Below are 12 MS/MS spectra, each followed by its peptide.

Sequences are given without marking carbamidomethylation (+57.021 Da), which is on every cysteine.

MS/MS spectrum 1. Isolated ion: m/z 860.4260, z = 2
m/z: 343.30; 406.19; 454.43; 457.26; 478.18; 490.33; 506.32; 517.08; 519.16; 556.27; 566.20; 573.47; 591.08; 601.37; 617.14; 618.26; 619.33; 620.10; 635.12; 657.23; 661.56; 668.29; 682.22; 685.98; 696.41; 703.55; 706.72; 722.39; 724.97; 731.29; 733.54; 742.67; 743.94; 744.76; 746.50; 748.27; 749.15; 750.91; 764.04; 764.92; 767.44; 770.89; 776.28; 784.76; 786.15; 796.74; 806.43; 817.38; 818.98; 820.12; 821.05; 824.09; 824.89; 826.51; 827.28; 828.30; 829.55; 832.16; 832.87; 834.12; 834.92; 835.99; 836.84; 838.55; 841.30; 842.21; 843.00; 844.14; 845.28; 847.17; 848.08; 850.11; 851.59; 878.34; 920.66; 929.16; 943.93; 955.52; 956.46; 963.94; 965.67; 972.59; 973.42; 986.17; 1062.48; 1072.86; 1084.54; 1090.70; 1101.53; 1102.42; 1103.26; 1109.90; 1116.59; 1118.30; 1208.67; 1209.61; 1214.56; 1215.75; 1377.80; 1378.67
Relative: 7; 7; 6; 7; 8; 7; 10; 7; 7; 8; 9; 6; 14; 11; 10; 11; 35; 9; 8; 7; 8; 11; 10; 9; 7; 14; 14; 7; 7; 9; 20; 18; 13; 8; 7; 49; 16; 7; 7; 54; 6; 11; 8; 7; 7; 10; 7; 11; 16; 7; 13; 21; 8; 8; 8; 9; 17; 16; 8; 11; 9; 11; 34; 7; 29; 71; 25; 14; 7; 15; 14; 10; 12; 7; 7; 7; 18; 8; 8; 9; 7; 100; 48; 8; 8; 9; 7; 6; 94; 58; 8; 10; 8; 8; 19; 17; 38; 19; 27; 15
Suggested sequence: VDQYIEPQEQETIK (confident, 99%)
Formula: C75H118N18O28
Marked peaks: [(972.59, "y8"), (1101.53, "y9"), (748.27, "b6"), (1214.56, "y10"), (619.33, "b5"), (1377.80, "y11"), (1215.75, "y10 isotope"), (749.15, "b6 isotope"), (1378.67, "y11 isotope"), (851.59, "p-H2O(2+)"), (618.26, "y5"), (601.37, "b5-H2O or y5-NH3"), (506.32, "b4"), (828.30, "b7-NH3"), (731.29, "b6-NH3"), (955.52, "b8-H2O or y8-NH3"), (478.18, "a4"), (490.33, "y4")]

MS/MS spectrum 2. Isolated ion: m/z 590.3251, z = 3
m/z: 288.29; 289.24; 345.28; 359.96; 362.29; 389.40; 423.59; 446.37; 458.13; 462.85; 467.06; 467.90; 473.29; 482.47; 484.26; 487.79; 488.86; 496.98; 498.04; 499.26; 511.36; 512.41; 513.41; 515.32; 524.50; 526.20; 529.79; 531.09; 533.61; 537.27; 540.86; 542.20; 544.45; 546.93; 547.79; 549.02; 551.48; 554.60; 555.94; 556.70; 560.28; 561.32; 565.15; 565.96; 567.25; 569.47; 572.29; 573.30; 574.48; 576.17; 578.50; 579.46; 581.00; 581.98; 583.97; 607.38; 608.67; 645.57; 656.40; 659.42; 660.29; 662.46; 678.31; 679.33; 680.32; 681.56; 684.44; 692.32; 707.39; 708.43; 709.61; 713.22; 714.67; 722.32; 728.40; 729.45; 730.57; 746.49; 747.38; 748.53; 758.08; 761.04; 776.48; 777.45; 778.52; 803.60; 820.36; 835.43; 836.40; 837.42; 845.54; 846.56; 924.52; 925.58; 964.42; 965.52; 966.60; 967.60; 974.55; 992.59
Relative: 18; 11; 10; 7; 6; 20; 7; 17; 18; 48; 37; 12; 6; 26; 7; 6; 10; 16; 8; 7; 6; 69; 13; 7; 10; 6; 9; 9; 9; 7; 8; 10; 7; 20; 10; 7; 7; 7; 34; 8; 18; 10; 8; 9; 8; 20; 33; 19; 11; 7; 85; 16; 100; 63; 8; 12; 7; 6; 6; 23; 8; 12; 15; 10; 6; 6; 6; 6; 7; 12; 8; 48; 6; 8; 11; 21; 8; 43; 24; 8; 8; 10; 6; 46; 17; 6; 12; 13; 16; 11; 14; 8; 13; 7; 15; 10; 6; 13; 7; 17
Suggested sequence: HVAAADIVFVSVNTPTK (confident, 99%)
Formula: C80H129N21O24
Marked peaks: [(512.41, "b10(2+)"), (713.22, "b14(2+)"), (462.85, "b9(2+)"), (777.45, "b8"), (746.49, "y7"), (555.94, "b11(2+)"), (747.38, "y7 isotope"), (659.42, "y6"), (729.45, "y7-NH3"), (389.40, "b8(2+)"), (560.28, "y5"), (778.52, "b8 isotope"), (992.59, "y9"), (446.37, "y4"), (496.98, "y9(2+)"), (678.31, "b7"), (845.54, "y8"), (924.52, "b9"), (662.46, "b13(2+)"), (728.40, "y7-H2O"), (345.28, "y3"), (846.56, "y8 isotope"), (730.57, "y7-NH3 isotope"), (660.29, "y6 isotope"), (925.58, "b9 isotope"), (974.55, "y9-H2O")]

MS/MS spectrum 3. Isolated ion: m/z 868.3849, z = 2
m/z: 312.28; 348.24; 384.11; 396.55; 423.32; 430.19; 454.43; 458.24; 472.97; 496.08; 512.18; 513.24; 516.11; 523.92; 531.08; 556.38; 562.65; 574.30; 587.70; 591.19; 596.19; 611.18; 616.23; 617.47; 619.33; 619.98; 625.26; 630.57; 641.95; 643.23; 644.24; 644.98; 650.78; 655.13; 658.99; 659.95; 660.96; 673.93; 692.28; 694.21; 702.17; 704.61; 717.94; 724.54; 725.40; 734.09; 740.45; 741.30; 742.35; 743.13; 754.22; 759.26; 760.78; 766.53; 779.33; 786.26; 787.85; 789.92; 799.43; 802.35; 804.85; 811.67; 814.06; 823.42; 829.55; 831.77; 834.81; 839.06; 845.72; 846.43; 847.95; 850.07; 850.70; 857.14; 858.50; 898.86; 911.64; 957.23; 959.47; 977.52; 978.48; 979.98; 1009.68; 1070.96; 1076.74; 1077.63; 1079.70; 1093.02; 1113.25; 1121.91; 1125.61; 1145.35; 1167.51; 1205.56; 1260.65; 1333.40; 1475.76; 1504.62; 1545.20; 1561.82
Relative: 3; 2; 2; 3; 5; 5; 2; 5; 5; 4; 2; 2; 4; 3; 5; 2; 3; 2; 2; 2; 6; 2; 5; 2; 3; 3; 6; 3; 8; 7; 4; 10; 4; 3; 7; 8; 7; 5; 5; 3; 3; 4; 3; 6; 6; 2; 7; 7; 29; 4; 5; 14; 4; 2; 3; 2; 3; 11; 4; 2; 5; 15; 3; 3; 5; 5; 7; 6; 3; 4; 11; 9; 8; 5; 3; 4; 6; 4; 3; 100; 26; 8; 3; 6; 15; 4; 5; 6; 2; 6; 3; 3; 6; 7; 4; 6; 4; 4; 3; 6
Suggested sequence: TEDNAEVPTSEGTETR (probable, 90%)
Formula: C68H110N20O33
Marked peaks: [(977.52, "y9"), (742.35, "b7-NH3"), (978.48, "y9 isotope"), (1076.74, "y10"), (759.26, "b7"), (659.95, "b6"), (643.23, "b6-NH3"), (1205.56, "y11"), (531.08, "b5"), (692.28, "y6"), (1077.63, "y10 isotope"), (959.47, "y9-H2O"), (779.33, "y7"), (513.24, "b5-H2O")]

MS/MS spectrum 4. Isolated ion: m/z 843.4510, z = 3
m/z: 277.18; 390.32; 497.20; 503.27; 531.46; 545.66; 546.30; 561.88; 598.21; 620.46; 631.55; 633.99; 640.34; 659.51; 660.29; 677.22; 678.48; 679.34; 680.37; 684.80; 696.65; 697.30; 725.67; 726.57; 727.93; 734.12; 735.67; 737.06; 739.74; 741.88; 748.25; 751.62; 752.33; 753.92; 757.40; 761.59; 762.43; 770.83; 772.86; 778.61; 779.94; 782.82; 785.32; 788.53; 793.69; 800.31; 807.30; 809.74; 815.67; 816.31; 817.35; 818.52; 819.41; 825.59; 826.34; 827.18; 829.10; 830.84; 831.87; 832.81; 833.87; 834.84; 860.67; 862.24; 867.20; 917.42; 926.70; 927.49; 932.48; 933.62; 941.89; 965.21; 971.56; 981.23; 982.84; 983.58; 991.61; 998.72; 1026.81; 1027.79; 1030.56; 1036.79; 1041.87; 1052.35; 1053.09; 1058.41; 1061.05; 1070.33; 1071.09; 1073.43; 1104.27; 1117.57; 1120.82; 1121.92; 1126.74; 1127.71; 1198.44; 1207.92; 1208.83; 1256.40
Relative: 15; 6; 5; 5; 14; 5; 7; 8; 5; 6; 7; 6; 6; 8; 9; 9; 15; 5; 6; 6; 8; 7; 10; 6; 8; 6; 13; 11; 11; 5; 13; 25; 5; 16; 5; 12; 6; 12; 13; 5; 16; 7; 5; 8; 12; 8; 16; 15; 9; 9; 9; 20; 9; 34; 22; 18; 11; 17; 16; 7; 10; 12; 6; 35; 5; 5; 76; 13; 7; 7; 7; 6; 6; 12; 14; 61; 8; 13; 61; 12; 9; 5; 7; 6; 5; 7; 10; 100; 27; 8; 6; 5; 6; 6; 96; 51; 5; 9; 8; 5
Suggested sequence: LYISSIESEDLVNLALQHIASGR (confident, 99%)
Formula: C111H182N30O37
Marked peaks: [(1070.33, "y20(2+) or b19(2+)"), (1126.74, "y21(2+)"), (926.70, "y17(2+)"), (1026.81, "y19(2+)"), (862.24, "y16(2+)"), (818.52, "y15(2+)"), (753.92, "y14(2+)"), (779.94, "b14-H2O(2+)"), (277.18, "b2"), (1061.05, "b19-H2O(2+) or y20-H2O(2+)"), (677.22, "b6"), (696.65, "y13(2+)"), (640.34, "y6"), (503.27, "y5")]

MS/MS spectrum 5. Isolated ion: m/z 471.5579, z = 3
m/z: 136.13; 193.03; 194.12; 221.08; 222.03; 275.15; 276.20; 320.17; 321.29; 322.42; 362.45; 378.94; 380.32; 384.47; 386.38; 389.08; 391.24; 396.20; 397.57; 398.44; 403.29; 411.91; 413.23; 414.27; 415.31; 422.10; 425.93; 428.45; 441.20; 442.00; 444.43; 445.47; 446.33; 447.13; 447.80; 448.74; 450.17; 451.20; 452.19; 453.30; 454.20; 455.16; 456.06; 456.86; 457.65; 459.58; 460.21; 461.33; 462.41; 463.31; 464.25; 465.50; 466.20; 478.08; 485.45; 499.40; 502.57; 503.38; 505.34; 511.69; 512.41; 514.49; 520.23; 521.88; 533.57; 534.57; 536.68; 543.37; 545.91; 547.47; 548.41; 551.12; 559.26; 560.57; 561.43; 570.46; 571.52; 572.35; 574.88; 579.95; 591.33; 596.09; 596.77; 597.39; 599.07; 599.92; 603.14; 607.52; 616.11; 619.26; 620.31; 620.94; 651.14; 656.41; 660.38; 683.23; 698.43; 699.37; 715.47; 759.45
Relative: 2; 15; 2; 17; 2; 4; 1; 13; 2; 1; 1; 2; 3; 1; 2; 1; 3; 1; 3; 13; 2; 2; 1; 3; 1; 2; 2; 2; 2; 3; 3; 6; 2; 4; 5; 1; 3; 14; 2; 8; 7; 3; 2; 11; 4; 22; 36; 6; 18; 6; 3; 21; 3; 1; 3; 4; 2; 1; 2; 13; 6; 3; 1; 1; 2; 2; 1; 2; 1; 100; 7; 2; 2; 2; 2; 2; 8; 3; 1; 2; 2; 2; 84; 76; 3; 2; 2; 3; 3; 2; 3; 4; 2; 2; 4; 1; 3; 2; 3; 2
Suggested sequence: GYVAEVYDGHFR (confident, 98%)
Formula: C65H89N17O19
Marked peaks: [(547.47, "y9(2+)"), (596.77, "y10(2+)"), (465.50, "p-H2O(3+)"), (221.08, "b2"), (193.03, "a2"), (320.17, "b3"), (511.69, "y8(2+)"), (391.24, "b4"), (136.13, "Imm-Y")]

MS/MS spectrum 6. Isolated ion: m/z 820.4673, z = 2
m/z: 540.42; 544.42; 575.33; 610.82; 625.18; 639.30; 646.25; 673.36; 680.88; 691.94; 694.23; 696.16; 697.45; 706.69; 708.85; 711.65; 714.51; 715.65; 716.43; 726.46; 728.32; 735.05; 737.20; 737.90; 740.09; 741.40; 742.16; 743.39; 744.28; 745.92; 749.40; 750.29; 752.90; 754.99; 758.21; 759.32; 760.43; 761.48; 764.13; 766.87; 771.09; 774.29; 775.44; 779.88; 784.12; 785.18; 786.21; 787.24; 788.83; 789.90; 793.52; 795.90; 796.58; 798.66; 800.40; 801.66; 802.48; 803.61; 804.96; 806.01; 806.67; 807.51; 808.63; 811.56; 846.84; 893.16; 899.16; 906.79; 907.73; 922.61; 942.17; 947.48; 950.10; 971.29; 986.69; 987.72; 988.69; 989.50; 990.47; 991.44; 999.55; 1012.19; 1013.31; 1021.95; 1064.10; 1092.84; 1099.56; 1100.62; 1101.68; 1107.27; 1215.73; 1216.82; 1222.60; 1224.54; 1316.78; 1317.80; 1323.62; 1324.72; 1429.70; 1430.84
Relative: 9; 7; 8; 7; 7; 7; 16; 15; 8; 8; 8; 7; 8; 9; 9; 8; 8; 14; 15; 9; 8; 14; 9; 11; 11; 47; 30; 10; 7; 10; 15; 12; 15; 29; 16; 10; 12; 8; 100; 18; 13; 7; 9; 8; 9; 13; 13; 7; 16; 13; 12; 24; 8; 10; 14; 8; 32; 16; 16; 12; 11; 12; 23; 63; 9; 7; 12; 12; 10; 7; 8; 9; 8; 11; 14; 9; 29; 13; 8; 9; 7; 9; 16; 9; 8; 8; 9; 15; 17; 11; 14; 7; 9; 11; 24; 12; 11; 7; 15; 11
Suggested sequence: IPLTDNSLIEQVLGK (confident, 99%)
Formula: C73H126N18O24
Marked peaks: [(764.13, "y14(2+)"), (811.56, "p-H2O(2+)"), (741.40, "b7"), (1316.78, "y12"), (1429.70, "y13"), (1100.62, "y10"), (673.36, "y6"), (986.69, "y9"), (1215.73, "y11"), (1317.80, "y12 isotope"), (1323.62, "b12"), (1224.54, "b11"), (1430.84, "y13 isotope"), (540.42, "b5"), (987.72, "y9 isotope"), (1216.82, "y11 isotope"), (544.42, "y5"), (1324.72, "b12 isotope")]

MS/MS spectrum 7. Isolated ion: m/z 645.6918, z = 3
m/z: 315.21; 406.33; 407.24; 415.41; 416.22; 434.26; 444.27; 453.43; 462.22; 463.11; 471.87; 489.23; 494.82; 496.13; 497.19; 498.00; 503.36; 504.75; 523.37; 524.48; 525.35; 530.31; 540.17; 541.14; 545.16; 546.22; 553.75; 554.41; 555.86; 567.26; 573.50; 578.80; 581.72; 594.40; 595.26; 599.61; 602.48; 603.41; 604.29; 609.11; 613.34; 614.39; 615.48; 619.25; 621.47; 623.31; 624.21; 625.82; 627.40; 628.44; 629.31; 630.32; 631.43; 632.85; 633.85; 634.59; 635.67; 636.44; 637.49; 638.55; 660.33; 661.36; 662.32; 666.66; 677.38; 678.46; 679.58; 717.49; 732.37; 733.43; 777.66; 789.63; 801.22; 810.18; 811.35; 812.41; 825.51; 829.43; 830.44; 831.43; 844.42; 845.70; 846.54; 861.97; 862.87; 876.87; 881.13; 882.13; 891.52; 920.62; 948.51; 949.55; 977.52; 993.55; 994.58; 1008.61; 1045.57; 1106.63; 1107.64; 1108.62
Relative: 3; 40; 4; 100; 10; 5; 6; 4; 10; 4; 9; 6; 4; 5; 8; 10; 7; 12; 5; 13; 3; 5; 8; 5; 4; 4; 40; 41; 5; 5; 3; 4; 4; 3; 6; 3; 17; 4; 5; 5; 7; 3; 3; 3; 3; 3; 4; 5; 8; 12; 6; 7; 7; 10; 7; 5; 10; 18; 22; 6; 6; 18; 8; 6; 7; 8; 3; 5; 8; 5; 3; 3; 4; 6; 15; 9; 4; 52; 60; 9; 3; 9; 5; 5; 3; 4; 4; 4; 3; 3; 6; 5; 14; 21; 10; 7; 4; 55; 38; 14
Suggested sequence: AIFGLHVSPALPAGTWAAR (confident, 99%)
Formula: C91H139N25O22
Marked peaks: [(415.41, "y8(2+)"), (1106.63, "b11"), (829.43, "y8"), (553.75, "b11(2+)"), (1107.64, "b11 isotope"), (993.55, "b10"), (661.36, "y6"), (602.48, "b12(2+)"), (811.35, "y8-H2O"), (994.58, "b10 isotope"), (462.22, "b9(2+)"), (845.70, "b17(2+)"), (471.87, "y9(2+)"), (812.41, "y8-H2O isotope"), (662.32, "y6 isotope"), (732.37, "y7"), (503.36, "y4"), (604.29, "y5"), (825.51, "b8")]

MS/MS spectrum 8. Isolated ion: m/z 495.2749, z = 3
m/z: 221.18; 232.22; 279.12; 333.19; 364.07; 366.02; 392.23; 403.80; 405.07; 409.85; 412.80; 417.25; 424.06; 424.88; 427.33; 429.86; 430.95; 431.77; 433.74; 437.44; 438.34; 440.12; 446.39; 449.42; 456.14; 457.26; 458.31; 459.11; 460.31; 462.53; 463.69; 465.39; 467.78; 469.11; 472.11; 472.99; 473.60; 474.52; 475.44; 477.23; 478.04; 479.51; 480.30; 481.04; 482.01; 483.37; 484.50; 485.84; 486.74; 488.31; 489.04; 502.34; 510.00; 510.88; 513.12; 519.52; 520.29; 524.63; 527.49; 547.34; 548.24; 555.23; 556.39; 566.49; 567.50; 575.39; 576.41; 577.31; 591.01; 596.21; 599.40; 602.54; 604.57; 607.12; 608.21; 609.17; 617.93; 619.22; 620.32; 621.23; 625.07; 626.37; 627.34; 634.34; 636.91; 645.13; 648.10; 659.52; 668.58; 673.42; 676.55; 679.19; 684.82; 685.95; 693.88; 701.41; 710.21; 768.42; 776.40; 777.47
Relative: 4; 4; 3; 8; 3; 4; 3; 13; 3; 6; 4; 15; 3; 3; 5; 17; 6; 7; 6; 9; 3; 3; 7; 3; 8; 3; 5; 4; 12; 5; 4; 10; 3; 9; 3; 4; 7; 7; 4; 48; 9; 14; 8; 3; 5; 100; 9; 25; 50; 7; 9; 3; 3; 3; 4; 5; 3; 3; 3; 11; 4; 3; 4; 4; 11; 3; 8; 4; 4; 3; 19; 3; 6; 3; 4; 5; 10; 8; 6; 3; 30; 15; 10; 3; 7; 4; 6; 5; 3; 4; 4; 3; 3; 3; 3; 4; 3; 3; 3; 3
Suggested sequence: EGAPSIAPTLTLTGR (probable, 90%)
Formula: C64H110N18O22
Marked peaks: [(429.86, "y8(2+)"), (626.37, "b7"), (403.80, "b9-H2O(2+)"), (460.31, "b10-H2O(2+)"), (547.34, "y5"), (567.50, "b12-H2O(2+)"), (465.39, "y9(2+)"), (617.93, "b13-H2O(2+)"), (469.11, "b10(2+)"), (576.41, "b12(2+)"), (333.19, "y3"), (232.22, "y2"), (548.24, "y5 isotope"), (555.23, "b6")]

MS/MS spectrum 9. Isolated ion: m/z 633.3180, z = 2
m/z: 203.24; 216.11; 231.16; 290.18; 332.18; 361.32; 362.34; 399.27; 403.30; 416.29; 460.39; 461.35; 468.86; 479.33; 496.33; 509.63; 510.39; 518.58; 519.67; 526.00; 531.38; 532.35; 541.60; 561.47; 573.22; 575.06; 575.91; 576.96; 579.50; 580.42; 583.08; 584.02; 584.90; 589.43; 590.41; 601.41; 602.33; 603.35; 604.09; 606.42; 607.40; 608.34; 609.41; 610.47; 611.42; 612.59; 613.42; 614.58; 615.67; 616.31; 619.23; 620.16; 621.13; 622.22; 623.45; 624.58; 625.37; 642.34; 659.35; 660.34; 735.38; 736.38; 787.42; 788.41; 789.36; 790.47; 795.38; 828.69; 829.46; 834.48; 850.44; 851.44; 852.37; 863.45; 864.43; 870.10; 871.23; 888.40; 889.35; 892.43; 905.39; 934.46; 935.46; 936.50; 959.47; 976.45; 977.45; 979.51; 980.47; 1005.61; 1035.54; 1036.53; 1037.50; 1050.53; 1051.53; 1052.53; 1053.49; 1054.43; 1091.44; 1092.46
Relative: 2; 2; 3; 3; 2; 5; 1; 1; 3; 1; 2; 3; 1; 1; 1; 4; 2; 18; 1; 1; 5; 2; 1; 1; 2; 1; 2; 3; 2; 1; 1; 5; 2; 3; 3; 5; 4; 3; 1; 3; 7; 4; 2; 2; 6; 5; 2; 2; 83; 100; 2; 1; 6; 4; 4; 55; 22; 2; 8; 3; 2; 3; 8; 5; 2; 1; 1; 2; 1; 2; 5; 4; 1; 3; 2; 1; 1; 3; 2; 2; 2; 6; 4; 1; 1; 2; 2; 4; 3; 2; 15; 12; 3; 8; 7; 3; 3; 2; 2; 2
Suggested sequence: VMTFQQQIDR (confident, 99%)
Formula: C54H88N16O17S
Marked peaks: [(624.58, "p-H2O(2+)"), (518.58, "y8(2+)"), (1035.54, "y8"), (1036.53, "y8 isotope"), (659.35, "y5"), (787.42, "y6"), (607.40, "b5"), (934.46, "y7"), (531.38, "y4"), (788.41, "y6 isotope"), (660.34, "y5 isotope"), (403.30, "y3"), (863.45, "b7"), (290.18, "y2"), (231.16, "b2"), (332.18, "b3"), (976.45, "b8"), (1091.44, "b9"), (735.38, "b6"), (532.35, "y4 isotope"), (864.43, "b7 isotope")]

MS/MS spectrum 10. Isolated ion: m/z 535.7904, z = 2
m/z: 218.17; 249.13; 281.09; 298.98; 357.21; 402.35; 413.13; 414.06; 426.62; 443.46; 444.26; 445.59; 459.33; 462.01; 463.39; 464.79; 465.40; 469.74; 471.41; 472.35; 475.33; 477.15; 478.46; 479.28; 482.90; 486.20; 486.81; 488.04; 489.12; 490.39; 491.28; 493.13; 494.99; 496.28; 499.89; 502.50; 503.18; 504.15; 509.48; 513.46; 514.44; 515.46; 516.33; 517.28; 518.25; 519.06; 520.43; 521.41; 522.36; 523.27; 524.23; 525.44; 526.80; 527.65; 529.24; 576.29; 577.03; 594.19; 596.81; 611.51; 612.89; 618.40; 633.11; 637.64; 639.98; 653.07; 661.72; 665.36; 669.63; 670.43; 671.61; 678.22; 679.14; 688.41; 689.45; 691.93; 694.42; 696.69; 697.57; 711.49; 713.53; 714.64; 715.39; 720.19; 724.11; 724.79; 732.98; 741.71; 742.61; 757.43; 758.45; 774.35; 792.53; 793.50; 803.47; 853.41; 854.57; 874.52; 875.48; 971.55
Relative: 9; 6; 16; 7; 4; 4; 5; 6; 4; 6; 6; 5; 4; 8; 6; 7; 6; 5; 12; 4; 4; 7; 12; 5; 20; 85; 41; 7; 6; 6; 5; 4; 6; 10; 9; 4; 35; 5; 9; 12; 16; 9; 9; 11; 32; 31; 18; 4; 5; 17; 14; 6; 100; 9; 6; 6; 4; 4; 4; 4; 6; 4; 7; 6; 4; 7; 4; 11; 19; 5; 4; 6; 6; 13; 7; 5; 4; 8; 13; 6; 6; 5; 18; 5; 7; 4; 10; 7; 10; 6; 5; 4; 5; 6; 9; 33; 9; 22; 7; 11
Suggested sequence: VPADLLEDAK (confident, 99%)
Formula: C47H79N11O17
Marked peaks: [(526.80, "p-H2O(2+)"), (486.20, "y9(2+)"), (853.41, "b8"), (874.52, "y8"), (688.41, "y6"), (971.55, "y9"), (496.28, "b5"), (803.47, "y7"), (854.57, "b8 isotope"), (218.17, "y2"), (875.48, "y8 isotope"), (689.45, "y6 isotope")]

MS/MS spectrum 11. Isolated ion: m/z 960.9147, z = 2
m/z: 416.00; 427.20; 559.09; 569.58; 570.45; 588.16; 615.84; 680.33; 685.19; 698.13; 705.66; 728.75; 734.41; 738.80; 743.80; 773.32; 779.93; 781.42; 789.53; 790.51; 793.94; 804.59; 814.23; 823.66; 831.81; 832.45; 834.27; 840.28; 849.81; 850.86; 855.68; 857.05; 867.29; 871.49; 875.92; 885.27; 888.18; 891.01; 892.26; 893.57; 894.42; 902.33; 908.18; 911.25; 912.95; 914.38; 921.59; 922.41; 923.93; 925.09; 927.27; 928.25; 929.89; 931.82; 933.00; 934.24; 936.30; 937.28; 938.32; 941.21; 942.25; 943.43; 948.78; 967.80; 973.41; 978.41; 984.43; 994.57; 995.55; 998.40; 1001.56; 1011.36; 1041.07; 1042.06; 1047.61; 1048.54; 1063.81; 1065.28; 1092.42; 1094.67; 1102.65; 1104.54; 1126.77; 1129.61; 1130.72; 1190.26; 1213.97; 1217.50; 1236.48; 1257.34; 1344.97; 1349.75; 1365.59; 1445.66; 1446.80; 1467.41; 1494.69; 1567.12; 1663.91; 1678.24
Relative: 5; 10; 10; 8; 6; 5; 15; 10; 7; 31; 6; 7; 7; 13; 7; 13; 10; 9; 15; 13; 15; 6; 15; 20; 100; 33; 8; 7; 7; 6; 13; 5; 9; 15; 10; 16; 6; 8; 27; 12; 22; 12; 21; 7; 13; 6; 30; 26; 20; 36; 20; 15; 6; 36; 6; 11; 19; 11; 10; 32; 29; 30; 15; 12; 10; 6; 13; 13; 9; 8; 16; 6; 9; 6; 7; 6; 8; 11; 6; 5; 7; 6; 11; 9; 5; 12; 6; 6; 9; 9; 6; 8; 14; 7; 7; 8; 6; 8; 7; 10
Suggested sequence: EEPAEEGGQTGGFENVDR (probable, 90%)
Formula: C78H117N23O34
Marked peaks: [(831.81, "y16(2+)"), (927.27, "b9"), (928.25, "b9 isotope"), (1365.59, "y13"), (994.57, "y9"), (893.57, "y8"), (427.20, "b4"), (995.55, "y9 isotope"), (781.42, "b8-H2O"), (1236.48, "y12"), (685.19, "b6"), (1494.69, "y14"), (1104.54, "y10-H2O"), (1011.36, "b10-NH3")]

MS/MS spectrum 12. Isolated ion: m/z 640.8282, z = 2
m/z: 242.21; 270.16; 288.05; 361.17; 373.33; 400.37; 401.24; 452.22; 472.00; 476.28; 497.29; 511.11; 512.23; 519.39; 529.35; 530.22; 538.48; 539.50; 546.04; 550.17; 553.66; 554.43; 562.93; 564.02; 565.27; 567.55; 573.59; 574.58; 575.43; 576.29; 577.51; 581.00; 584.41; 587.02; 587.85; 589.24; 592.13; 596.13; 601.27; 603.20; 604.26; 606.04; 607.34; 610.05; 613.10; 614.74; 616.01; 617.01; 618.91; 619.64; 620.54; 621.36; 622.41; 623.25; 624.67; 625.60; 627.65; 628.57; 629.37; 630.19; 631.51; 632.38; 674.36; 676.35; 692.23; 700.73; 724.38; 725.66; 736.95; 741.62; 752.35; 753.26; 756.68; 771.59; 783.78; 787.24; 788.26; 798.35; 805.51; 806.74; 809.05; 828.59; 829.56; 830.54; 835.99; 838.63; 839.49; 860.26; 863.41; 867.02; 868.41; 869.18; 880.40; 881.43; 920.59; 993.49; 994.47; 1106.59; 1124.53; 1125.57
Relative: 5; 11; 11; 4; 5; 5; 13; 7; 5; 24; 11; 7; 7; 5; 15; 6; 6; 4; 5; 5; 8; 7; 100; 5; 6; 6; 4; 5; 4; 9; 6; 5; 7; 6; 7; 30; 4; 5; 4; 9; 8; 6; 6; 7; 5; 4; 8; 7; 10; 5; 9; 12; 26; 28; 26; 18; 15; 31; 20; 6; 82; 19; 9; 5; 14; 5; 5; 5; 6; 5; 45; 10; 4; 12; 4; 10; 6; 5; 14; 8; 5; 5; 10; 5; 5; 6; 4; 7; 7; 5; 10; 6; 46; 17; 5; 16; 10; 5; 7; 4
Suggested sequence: SSIIQYLDDAR (confident, 99%)
Formula: C55H89N15O20
Marked peaks: [(631.51, "p-H2O(2+)"), (880.40, "y7"), (752.35, "y6"), (589.24, "y5"), (476.28, "y4"), (881.43, "y7 isotope"), (993.49, "y8"), (529.35, "b5"), (692.23, "b6"), (805.51, "b7"), (401.24, "b4"), (270.16, "b3-H2O"), (288.05, "b3"), (497.29, "y8(2+)"), (753.26, "y6 isotope"), (994.47, "y8 isotope"), (674.36, "b6-H2O"), (863.41, "y7-NH3"), (530.22, "b5 isotope"), (373.33, "a4"), (920.59, "b8"), (361.17, "y3")]

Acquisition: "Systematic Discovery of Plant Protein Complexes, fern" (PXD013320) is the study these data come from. Origin (species): Ceratopteris richardii. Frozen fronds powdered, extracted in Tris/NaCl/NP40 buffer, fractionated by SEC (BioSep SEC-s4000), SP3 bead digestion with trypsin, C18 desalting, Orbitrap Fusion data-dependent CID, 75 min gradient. Protease used: trypsin. Measurements were performed with Orbitrap Fusion as the instrument. Low-resolution MS/MS; allow 0.5 m/z on fragment masses.